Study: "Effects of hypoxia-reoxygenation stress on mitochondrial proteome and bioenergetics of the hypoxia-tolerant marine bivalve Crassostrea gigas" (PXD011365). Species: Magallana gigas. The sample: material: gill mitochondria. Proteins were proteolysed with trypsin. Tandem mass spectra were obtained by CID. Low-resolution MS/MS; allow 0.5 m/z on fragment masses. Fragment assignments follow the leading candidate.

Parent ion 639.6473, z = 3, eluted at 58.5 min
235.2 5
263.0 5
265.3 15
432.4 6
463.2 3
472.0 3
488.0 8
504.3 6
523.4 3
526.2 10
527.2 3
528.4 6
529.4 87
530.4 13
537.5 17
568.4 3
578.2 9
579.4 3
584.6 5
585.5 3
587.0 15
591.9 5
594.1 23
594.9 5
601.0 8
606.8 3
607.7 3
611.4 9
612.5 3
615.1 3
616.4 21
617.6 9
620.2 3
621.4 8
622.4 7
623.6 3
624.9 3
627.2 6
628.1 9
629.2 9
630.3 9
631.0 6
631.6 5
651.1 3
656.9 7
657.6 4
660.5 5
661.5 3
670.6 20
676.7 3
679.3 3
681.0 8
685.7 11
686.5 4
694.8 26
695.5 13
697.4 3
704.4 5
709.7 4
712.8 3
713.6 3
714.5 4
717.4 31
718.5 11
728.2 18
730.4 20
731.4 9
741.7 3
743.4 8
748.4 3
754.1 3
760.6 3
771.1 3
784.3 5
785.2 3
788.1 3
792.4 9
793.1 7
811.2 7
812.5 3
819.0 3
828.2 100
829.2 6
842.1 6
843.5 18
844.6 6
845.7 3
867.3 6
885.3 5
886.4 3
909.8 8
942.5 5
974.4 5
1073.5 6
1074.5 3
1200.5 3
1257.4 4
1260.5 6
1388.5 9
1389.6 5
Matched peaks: y4 432.4; y5 529.4; y5++ 265.3; y6 660.5; y7 717.4; y12++ 670.6; y13++ 728.2; y14++ 792.4; y15++ 828.2; b4 463.2; b5 578.2; b10 1200.5; b11 1257.4; b11++ 629.2; b12 1388.5; b12++ 694.8; b13++ 743.4; b15++ 843.5; b12-H2O++ 685.7; a2 235.2; y5 isotope 530.4; b5 isotope 579.4; y6 isotope 661.5; y7 isotope 718.5; b12 isotope 1389.6
Peptide call: VYAEDPYKSFGMPSIGR (very high, 99%)
Modifications: none; Formula: C87H129N21O26S; Precursor error: +3.2 ppm; Cleavages seen: 9 of 16; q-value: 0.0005; Order not shown by the fragments: V1-Y2, P6-F10, S14-I15, G16-R17